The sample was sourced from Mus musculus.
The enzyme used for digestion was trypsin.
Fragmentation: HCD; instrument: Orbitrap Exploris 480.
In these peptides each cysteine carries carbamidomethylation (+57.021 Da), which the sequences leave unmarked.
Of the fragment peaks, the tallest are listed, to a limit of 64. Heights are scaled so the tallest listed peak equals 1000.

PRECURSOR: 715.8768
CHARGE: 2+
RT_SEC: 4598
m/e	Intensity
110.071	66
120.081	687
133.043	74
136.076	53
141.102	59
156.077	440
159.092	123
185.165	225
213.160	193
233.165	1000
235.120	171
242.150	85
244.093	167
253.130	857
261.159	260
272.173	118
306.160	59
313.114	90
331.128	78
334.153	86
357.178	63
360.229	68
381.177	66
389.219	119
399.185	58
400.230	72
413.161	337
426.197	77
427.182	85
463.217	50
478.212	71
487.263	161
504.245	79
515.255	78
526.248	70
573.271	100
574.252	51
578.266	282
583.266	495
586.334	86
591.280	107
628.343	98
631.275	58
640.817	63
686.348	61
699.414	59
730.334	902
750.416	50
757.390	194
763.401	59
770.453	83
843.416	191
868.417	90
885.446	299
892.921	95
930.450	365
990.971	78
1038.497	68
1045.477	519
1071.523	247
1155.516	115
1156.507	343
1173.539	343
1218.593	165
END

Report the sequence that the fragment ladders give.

A precursor at m/z 715.8768 with charge 2+ means a neutral mass of 1429.739 Da.

From a start of water plus a proton (19.018), the y ions read from the C-terminal end:
y2 272.173: +253.155 = a mass that would fit P + R
y3 400.230: +128.057 = Q
y4 515.255: +115.025 = D
y5 628.343: +113.088 = L/I
y6 757.390: +129.047 = E
y7 885.446: +128.056 = Q
y8 1071.523: +186.077 = W
y9 1218.593: +147.070 = F
Going from the last y ion to the whole peptide (MH+): 212.15 = a mass that would fit L/I + V

The b series goes from the N-terminus, and its starting value is a proton (1.007):
b2 213.160: +212.153 = a mass that would fit L/I + V
b3 360.229: +147.069 = F

What the steps support is [212.153 Da]FWQELDQ[253.155 Da]; they leave the rest open. Mass does not tell L from I, so L stands for either.

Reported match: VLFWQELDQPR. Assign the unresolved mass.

VL accounts for the 212.153 gap (calc. 212.152).
PR accounts for the 253.155 gap (calc. 253.154).
Its calculated mass is 1429.735 Da, and the precursor gives 1429.739.

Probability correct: 0.99
Annotation: imm F = 120.081 | y7 = 885.446 | y8 = 1071.523 | a2 = 185.165 | y6 = 757.390 | b2 = 213.160 | y9 = 1218.593 | imm W = 159.092 | y2 = 272.173 | y5 = 628.343 | y7-NH3 = 868.417 | y4 = 515.255 | y3 = 400.230 | b3 = 360.229 | int. LDQ = 357.178 | y5-NH3++ = 306.160